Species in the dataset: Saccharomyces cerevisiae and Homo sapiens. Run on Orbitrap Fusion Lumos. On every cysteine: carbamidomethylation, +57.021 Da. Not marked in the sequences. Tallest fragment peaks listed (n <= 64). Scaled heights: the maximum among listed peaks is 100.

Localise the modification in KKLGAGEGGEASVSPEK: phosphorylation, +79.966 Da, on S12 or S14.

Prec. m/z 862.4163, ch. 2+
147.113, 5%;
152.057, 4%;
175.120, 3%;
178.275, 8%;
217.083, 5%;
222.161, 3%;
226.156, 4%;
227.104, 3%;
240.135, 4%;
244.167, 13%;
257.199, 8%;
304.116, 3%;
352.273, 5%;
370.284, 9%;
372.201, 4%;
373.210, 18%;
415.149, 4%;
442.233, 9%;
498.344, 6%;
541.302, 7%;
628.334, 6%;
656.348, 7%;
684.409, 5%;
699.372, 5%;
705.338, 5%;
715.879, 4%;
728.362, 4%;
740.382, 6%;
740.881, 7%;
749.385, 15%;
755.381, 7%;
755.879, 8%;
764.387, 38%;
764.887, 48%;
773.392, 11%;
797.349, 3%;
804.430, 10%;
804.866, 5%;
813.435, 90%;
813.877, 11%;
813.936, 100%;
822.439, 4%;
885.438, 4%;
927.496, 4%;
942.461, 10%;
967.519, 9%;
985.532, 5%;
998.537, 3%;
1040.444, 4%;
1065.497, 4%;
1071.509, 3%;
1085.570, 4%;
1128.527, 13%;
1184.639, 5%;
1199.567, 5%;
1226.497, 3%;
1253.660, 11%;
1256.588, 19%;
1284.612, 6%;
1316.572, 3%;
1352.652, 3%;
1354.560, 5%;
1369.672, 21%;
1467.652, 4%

The site is S14, that is, KKLGAGEGGEASVS[+79.9663]PEK. A modification at S14 accounts for b(12) at 1085.570 and b(13) at 1184.639, whereas one at S12 does not.

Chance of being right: 0.99
What each peak is:
y(1)	147.113
int(PE)	227.104
b(2)	257.199
b(3)-H2O	352.273
b(3)	370.284
y(3)	373.210
y(4)-H3PO4	442.233
b(5)	498.344
y(5)-H3PO4	541.302
y(6)-H3PO4	628.334
b(7)	684.409
y(7)-H3PO4	699.372
b(16)-H3PO4++	740.382
b(16)-H3PO4++ M+1	740.881
y(16)-H3PO4++	749.385
y(7)	797.349
precursor-H3PO4++	813.435
precursor-H3PO4++ M+1	813.936
y(9)-H3PO4	885.438
b(10)	927.496
y(10)-H3PO4	942.461
b(11)	998.537
y(10)	1040.444
y(11)-H3PO4	1071.509
b(12)	1085.570
y(12)-H3PO4	1128.527
b(13)	1184.639
y(13)-H3PO4	1199.567
y(12)	1226.497
b(14)-H3PO4	1253.660
y(14)-H3PO4	1256.588
y(14)	1354.560
y(15)-H3PO4	1369.672
y(15)	1467.652